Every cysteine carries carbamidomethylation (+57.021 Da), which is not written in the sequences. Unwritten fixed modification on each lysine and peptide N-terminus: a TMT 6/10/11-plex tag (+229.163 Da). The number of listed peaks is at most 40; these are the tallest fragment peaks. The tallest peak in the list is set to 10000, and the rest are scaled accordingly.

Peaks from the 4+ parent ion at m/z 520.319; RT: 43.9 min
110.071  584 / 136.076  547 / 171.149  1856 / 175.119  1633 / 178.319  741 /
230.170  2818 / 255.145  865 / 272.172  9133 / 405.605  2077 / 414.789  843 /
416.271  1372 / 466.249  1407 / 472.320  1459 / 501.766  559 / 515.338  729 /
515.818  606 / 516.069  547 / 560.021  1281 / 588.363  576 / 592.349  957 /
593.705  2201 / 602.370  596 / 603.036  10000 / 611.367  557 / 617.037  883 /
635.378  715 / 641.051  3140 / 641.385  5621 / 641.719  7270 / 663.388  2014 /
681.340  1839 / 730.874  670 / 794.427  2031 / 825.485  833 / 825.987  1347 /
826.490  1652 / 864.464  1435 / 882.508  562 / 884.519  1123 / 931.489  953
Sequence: SVVSFDKVKEPR
Assignment confidence: near certain
Intensity explained: 44%
Source protein: Scaffold attachment factor B1 (SAFB, Q15424)
Labelled peaks:
110.071  584 [unassigned] / 136.076  547 [unassigned] / 171.149  1856 [unassigned] / 175.119  1633 [y1] / 178.319  741 [unassigned] /
230.170  2818 [tag ion] / 255.145  865 [y2-NH3] / 272.172  9133 [y2] / 405.605  2077 [y6+++] / 414.789  843 [unassigned] /
416.271  1372 [b2] / 466.249  1407 [unassigned] / 472.320  1459 [unassigned] / 501.766  559 [unassigned] / 515.338  729 [b3] /
515.818  606 [p-H2O++++] / 516.069  547 [p-H2O++++ isotope] / 560.021  1281 [b9+++] / 588.363  576 [unassigned] / 592.349  957 [unassigned] /
593.705  2201 [unassigned] / 602.370  596 [b4] / 603.036  10000 [b10+++] / 611.367  557 [b7++] / 617.037  883 [unassigned] /
635.378  715 [unassigned] / 641.051  3140 [unassigned] / 641.385  5621 [unassigned] / 641.719  7270 [unassigned] / 663.388  2014 [unassigned] /
681.340  1839 [unassigned] / 730.874  670 [unassigned] / 794.427  2031 [unassigned] / 825.485  833 [unassigned] / 825.987  1347 [unassigned] /
826.490  1652 [unassigned] / 864.464  1435 [b6] / 882.508  562 [unassigned] / 884.519  1123 [unassigned] / 931.489  953 [unassigned]

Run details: The origin of the sample is Homo sapiens. Sample conditions: material: cultured cells. The protein sample was treated with trypsin for digestion. Instrument: Orbitrap Fusion Lumos; fragmentation: HCD.